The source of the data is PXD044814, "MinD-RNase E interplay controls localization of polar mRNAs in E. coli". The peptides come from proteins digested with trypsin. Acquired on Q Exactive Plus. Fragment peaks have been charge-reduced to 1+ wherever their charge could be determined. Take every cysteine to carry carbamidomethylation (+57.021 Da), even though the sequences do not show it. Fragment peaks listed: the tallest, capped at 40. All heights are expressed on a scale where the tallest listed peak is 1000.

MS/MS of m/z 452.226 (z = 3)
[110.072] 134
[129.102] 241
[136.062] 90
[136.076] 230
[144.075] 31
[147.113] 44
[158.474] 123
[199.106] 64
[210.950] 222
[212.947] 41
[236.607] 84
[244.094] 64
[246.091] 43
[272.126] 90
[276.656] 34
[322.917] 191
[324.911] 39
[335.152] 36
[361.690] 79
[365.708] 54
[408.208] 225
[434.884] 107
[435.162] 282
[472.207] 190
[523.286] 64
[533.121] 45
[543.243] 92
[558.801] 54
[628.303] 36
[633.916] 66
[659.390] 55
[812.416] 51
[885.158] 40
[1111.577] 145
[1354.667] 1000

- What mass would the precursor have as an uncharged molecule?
  1353.656 Da, calculated as (m/z − 1.00728) × 3.

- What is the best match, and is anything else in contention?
  #1 DQVRELAAHCR (near certain)

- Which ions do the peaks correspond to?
  110.072 → immonium H
236.607 → y3²⁺
244.094 → b2
272.126 → y4²⁺
335.152 → y2
472.207 → y3
543.243 → y4
628.303 → b5
812.416 → b7
1111.577 → y9
1354.667 → precursor